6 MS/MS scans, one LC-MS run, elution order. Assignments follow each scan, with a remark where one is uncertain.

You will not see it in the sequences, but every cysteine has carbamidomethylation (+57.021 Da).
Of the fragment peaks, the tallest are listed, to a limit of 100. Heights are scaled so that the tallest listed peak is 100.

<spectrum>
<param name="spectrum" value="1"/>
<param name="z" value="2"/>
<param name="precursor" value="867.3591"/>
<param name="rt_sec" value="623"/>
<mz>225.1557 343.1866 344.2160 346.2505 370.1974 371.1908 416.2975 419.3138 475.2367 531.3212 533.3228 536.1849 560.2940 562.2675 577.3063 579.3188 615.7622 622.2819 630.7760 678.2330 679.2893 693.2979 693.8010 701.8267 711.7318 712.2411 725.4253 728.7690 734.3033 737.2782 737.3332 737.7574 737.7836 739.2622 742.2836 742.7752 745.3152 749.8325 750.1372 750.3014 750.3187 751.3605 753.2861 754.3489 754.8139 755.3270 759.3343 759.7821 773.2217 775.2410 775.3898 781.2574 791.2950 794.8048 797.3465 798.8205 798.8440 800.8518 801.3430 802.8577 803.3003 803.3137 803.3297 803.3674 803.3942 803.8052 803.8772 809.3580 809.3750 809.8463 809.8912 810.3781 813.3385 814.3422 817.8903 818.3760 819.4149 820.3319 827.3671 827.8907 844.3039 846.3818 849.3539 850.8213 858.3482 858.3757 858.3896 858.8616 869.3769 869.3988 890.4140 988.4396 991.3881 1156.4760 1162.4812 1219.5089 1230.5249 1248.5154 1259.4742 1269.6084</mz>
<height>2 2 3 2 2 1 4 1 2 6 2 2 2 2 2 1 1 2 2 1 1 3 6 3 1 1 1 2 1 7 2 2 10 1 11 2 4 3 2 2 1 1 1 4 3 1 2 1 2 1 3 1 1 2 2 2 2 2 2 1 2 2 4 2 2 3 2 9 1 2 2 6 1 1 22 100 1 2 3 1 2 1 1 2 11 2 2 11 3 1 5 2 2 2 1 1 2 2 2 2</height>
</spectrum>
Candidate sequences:
1. HLHSSS[+79.9663]DDEDDRLK 0.80
2. HLHSS[+79.9663]SDDEDDRLK 0.20
The fragments leave the site open.
Species: Homo sapiens
Measured neutral mass: 1732.704 Da
Fragment ions, taking the likeliest candidate: 370.1974 is b3-H2O, 416.2975 is y3, 475.2367 is b4, 531.3212 is y4, 562.2675 is b5, 693.2979 is y12-H3PO4^2, 728.7690 is b12-H2O^2, 737.7574 is b12^2, 742.2836 is y12^2, 745.3152 is b13-H3PO4^2, 749.8325 is y13-H3PO4^2, 775.3898 is y6, 798.8205 is y13^2, 818.3760 is parent-H3PO4^2, 844.3039 is b7, 858.3482 is parent-H2O^2, 890.4140 is y7, 1248.5154 is y11-H3PO4, 1259.4742 is y10

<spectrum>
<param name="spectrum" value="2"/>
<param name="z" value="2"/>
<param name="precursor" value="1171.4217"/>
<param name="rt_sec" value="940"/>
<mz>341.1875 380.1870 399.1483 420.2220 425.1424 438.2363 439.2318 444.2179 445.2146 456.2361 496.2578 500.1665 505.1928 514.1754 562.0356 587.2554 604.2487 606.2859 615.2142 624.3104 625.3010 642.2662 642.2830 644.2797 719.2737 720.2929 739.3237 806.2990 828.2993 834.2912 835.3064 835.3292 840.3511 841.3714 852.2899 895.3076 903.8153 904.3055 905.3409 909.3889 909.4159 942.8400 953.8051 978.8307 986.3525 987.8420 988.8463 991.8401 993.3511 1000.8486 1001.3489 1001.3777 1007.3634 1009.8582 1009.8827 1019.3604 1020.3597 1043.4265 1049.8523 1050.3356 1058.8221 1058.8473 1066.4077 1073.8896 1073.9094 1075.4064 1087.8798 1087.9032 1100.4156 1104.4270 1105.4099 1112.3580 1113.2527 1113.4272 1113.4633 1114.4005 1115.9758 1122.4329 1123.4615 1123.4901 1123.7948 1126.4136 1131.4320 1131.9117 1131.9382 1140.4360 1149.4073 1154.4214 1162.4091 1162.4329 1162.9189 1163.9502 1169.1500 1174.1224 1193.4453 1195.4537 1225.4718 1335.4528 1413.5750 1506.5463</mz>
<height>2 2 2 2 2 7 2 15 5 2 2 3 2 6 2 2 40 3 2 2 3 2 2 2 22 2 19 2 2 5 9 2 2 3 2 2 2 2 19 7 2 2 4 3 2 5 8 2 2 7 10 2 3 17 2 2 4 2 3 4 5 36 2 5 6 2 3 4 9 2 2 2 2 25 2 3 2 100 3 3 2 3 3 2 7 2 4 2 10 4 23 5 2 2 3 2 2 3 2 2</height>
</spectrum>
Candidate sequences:
1. PKPDGEDTS[+79.9663]GEEDADDCPGDR 0.75
2. PKPDGEDT[+79.9663]SGEEDADDCPGDR 0.25
The fragments leave the site open.
Species: Homo sapiens
Measured neutral mass: 2340.829 Da
Fragment ions, taking the likeliest candidate: 399.1483 is int PDGE, 420.2220 is b4-H2O, 438.2363 is b4, 444.2179 is y4, 514.1754 is int PDGED, 604.2487 is y5, 606.2859 is b6-H2O, 624.3104 is b6, 719.2737 is y6, 739.3237 is b7, 834.2912 is y7, 903.8153 is y17-H3PO4^2, 905.3409 is y8, 909.3889 is b9-H3PO4, 1007.3634 is b9, 1009.8582 is y19-H3PO4^2, 1020.3597 is y9, 1049.8523 is y19-H2O^2, 1050.3356 is y19-NH3^2, 1058.8473 is y19^2, 1073.9094 is y20-H3PO4^2, 1114.4005 is y20-NH3^2, 1122.4329 is parent-H3PO4^2, 1149.4073 is y10, 1162.4091 is parent-H2O^2, 1162.9189 is parent-NH3^2, 1193.4453 is b11, 1335.4528 is y12

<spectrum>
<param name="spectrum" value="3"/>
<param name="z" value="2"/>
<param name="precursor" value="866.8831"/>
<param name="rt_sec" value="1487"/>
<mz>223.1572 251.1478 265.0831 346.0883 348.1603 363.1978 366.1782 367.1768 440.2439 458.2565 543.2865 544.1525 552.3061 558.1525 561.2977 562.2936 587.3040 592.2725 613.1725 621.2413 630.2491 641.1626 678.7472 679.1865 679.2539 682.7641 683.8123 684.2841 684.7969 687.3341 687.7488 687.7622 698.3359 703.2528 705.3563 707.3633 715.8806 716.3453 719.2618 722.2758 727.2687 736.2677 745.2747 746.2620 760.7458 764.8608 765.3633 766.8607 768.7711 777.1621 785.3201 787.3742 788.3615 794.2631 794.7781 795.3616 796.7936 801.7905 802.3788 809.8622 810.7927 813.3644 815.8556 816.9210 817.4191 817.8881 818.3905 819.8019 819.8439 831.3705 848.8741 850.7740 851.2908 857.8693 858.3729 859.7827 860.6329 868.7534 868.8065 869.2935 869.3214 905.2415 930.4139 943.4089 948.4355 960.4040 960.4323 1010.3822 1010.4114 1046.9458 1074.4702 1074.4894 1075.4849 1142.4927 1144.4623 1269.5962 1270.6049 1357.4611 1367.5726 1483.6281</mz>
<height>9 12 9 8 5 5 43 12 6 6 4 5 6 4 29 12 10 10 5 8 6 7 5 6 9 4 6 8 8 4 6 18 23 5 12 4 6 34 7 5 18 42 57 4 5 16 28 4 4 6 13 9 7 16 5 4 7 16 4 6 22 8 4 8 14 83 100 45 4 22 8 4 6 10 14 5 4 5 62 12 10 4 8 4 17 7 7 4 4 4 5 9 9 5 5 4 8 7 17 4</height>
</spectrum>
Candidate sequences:
1. HIDPEIQDGS[+79.9663]PTTSR 0.99
Theoretical neutral mass: 1731.7465 Da
Precursor mass error: +3.0 ppm
Share of listed intensity explained: 35%
Species: Homo sapiens
Measured neutral mass: 1731.752 Da
Fragment ions: 223.1572 is a2, 251.1478 is b2, 348.1603 is b3-H2O, 363.1978 is y3, 366.1782 is b3, 543.2865 is y5-H2O, 561.2977 is y5, 592.2725 is b5, 684.2841 is y12^2, 687.3341 is b6-H2O, 705.3563 is b6, 785.3201 is y7, 802.3788 is y8-H3PO4, 817.8881 is parent-H3PO4^2, 818.3905 is parent-H3PO4^2 isotope, 857.8693 is parent-H2O^2, 858.3729 is parent-NH3^2, 930.4139 is b8-H2O, 948.4355 is b8, 1010.3822 is y9-H2O, 1074.4894 is b10-H3PO4, 1075.4849 is b10-H3PO4 isotope, 1269.5962 is y12-H3PO4, 1367.5726 is y12

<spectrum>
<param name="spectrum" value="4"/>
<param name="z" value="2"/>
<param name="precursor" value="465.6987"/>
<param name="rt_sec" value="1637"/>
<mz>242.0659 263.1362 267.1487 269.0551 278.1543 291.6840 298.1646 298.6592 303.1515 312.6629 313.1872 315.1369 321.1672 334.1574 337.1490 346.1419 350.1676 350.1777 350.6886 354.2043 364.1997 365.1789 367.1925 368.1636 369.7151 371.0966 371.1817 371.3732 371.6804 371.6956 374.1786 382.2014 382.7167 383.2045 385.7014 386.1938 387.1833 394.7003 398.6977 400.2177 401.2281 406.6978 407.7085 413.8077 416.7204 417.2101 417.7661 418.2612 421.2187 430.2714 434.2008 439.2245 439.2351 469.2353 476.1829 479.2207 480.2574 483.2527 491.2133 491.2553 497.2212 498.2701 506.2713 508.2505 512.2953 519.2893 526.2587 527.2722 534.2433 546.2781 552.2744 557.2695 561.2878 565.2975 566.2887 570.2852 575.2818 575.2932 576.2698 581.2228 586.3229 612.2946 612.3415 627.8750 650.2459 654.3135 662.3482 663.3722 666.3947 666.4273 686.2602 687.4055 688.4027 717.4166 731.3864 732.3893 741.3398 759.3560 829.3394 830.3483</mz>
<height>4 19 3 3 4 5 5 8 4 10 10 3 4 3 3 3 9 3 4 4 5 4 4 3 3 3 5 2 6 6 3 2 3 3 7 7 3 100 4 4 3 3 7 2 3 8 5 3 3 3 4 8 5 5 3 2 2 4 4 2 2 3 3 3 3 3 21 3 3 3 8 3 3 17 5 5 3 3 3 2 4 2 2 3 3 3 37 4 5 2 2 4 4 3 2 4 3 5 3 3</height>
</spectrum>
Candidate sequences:
1. TS[+79.9663]PSKSPF 0.85
2. T[+79.9663]SPSKSPF 0.05
The fragments leave the site open.
Theoretical neutral mass: 929.3896 Da
Precursor mass error: -7.2 ppm
Share of listed intensity explained: 19%
Species: Homo sapiens
Measured neutral mass: 929.383 Da
Fragment ions, taking the likeliest candidate: 263.1362 is y2, 269.0551 is b2, 350.1676 is y3, 416.7204 is parent-H3PO4^2, 483.2527 is b5-H3PO4, 565.2975 is y5, 570.2852 is b6-H3PO4, 581.2228 is b5, 650.2459 is b6-H2O, 662.3482 is y6, 731.3864 is y7-H3PO4, 829.3394 is y7

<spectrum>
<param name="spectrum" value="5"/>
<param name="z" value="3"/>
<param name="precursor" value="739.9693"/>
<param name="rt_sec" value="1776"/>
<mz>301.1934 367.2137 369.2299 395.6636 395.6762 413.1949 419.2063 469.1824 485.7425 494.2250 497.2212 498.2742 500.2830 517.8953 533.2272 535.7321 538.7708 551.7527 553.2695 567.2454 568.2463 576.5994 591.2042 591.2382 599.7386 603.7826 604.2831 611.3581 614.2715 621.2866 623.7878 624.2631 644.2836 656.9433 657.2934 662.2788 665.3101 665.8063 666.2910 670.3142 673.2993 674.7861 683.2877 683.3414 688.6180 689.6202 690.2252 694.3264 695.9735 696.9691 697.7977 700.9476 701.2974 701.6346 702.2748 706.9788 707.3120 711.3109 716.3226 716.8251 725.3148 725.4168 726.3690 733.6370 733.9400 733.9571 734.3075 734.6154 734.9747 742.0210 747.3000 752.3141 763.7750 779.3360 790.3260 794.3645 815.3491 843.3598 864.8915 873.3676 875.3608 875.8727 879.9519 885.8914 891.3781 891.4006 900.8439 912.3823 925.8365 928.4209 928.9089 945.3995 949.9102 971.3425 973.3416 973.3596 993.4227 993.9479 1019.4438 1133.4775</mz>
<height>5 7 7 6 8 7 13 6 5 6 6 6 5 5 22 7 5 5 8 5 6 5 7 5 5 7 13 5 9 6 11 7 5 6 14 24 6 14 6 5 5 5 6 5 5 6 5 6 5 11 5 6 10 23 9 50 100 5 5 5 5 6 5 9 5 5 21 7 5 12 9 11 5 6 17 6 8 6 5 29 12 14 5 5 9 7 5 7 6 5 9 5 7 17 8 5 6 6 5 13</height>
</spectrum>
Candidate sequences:
1. KTAS[+79.9663]PEDSDMPDHDLEPPR via the M+1 peak 0.20
2. KTASPEDS[+79.9663]DMPDHDLEPPR via the M+1 peak 0.05
The fragments leave the site open.
Measured neutral mass: 2216.886 Da (M+1 peak)
Fragment ions, taking the likeliest candidate: 301.1934 is b3, 369.2299 is y3, 498.2742 is y4, 603.7826 is y10^2, 604.2831 is y10^2 isotope, 611.3581 is y5, 706.9788 is parent-H3PO4^3, 707.3120 is parent-H3PO4^3 isotope, 726.3690 is y6, 733.6370 is parent-H2O^3, 733.9571 is parent-NH3^3, 875.3608 is y15^2, 875.8727 is b16-H3PO4^2, 945.3995 is y17-H3PO4^2

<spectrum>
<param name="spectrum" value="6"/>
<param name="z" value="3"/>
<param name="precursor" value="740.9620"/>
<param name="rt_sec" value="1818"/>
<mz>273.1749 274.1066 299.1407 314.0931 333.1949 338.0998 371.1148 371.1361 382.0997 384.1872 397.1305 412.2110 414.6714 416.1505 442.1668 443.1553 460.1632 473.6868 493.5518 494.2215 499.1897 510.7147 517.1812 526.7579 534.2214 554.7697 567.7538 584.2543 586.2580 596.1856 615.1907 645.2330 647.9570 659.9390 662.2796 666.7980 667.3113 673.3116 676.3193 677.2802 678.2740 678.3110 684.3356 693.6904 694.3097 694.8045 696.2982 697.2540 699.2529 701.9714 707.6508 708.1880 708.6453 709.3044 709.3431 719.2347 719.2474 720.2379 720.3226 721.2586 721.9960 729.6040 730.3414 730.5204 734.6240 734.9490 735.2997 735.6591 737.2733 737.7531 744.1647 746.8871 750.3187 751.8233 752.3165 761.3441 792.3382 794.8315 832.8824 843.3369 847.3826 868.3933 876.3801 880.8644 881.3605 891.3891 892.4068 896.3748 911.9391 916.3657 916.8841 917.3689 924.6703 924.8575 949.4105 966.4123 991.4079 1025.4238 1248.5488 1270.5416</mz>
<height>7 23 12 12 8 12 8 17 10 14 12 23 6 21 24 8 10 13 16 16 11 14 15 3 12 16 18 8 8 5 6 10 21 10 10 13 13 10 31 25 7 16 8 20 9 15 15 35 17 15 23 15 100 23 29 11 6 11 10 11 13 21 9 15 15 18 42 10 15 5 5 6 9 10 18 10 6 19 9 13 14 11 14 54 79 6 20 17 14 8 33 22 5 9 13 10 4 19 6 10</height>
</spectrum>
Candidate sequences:
1. GDSEAGDSDYDLGRDS[+79.9663]PIDR via the M+1 peak 0.50
2. GDSEAGDSDY[+79.9663]DLGRDSPIDR via the M+1 peak 0.25
The fragments leave the site open.
Measured neutral mass: 2219.864 Da (M+1 peak)
Fragment ions, taking the likeliest candidate: 371.1148 is b4-H2O, 460.1632 is b5, 517.1812 is b6, 554.7697 is y9^2, 684.3356 is y6-H3PO4, 719.2474 is b8, 734.6240 is parent-H2O^3, 734.9490 is parent-NH3^3, 794.8315 is y13^2, 843.3369 is y14-H2O^2, 880.8644 is y15^2, 881.3605 is y15^2 isotope, 916.3657 is y16^2, 916.8841 is b18-H3PO4^2

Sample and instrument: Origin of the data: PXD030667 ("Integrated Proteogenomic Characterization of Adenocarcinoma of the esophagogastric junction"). The sample material stems from Homo sapiens. Proteogenomic study of adenocarcinoma of the esophagogastric junction (AEG), profiling the proteome and phosphoproteome of tumor tissues and paired normal adjacent tissues from 103 untreated patients. Tumor versus normal differences and proteomic subtypes of tumors were examined. Tissue ground in liquid nitrogen, Triton X-100 lysis, TCA precipitation, trypsin digestion; IMAC phosphopeptide enrichment for phosphoproteome; nanoElute nanoLC on 25 cm C18 column, timsTOF Pro in PASEF mode. The protease used was trypsin.